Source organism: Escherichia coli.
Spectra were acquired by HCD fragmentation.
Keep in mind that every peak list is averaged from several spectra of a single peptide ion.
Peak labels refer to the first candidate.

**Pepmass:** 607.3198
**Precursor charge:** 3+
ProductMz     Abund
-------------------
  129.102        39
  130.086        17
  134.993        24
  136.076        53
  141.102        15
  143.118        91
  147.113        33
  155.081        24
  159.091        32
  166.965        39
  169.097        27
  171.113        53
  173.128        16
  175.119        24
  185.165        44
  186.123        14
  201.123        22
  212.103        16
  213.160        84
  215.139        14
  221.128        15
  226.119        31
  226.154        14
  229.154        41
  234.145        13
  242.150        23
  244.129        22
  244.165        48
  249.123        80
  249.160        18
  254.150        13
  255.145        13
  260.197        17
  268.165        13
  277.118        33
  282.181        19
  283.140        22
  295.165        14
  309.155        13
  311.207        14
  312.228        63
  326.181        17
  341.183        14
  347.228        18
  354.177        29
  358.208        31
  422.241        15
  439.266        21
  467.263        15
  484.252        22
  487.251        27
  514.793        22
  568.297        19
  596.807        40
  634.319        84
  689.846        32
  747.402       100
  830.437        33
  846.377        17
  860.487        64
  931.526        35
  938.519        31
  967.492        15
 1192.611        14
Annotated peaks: 147.113 y1 +K | 260.197 y2 +L | 830.437 y9 | 967.492 y10 +H | 484.252 y10++ | 568.297 y12++ +PA | 1192.611 y13 +G | 596.807 y13++ | 689.846 y14++ +W | 171.113 b2 +GI | 242.150 b3 +A | 129.102 y1-H2O | 130.086 y1-NH3 | 143.118 a2 | 226.119 internal GPA | 159.091 immonium W
Best candidate: GIASLWGPAHGGANEAALK (99%)
Mods: none
Monoisotopic mass: 1818.9377 Da
Share of listed intensity explained: 26%
Protein match: Citrate synthase (gltA, P0ABH7)
Protein positions: 256-274
Organism: Escherichia coli